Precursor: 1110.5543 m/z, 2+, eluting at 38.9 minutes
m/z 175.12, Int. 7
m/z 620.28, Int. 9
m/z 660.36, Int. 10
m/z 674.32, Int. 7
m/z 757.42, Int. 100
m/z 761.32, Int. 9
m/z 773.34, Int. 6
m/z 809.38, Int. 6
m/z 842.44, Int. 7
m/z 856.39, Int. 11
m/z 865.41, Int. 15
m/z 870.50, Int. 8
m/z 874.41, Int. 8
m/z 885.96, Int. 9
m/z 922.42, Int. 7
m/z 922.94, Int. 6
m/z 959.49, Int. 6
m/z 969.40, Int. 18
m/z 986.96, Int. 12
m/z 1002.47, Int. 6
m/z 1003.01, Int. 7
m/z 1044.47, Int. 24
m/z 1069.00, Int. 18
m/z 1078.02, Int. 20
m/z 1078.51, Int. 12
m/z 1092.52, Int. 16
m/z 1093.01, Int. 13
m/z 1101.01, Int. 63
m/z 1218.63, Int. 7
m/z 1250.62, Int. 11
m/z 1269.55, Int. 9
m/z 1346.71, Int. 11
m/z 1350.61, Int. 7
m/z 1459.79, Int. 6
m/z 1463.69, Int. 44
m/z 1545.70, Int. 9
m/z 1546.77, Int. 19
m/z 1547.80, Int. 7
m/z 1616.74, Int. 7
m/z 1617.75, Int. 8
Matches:
#1 SQSFSHSIQNSFLPPSSITR	99%
Bonds covered: 11 of 19
Neutral mass: 2219.094 Da
Labelled peaks:
y1 175.12
y6 660.36
y7 757.42
b7 761.32
y15 2+ 842.44
b8-H2O 856.39
y8 870.50
b8 874.41
y16 2+ 885.96
y17 2+ 959.49
b9 1002.47
y18 2+ 1003.01
y11 1218.63
y12 1346.71
b12 1350.61
y13 1459.79
b13 1463.69

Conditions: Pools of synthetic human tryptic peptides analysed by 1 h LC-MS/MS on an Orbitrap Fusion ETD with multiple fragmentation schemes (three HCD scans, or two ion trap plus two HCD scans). Recorded for this sample: run type: standard. Fragmentation type: HCD. Sample: chemically synthesised peptides.